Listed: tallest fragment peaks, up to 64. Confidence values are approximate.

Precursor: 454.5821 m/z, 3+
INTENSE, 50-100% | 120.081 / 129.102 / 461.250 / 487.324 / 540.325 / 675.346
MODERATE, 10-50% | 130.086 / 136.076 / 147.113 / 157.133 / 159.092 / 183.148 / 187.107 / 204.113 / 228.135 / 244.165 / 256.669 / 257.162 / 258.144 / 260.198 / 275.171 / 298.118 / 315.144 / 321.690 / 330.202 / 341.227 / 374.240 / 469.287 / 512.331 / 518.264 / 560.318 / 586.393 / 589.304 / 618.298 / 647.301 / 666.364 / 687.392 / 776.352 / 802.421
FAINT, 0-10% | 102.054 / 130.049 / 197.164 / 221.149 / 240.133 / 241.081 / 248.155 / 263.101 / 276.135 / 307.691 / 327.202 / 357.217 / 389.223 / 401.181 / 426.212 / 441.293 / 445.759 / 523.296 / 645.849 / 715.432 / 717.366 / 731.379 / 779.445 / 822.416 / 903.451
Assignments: 147.11 -> y1 +K; 275.17 -> y2 +Q; 461.25 -> y3 +W; 560.32 -> y4 +V; 675.35 -> y5 +D; 822.42 -> y6 +F; 589.30 -> y9 2+ +RQA; 645.85 -> y10 2+ +I; 341.23 -> b3 +AIR; 469.29 -> b4 +Q; 540.33 -> b5 +A; 687.39 -> b6 +F; 802.42 -> b7 +D; 129.10 -> y1-H2O; 130.09 -> y1-NH3; 257.16 -> y2-H2O; 258.14 -> y2-NH3; 523.30 -> b5-NH3; 157.13 -> a2; 441.29 -> a4; 512.33 -> a5; 263.10 -> FD internal; 315.14 -> WQ internal; 401.18 -> DVW internal; 120.08 -> immonium F; 159.09 -> immonium W
Best candidate: AIRQAFDVWQK
Chance of being right: 0.99
Mods: none | Elemental formula: C63H96N18O16 | Monoisotopic mass: 1360.7252 Da | Observed mass: 1360.724 Da | Order not shown by the fragments: none

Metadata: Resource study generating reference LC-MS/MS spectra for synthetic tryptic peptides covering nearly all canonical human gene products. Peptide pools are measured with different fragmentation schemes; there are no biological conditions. Experimental condition: run type: standard. Precursor fragmentation: HCD. Material: synthetic peptides.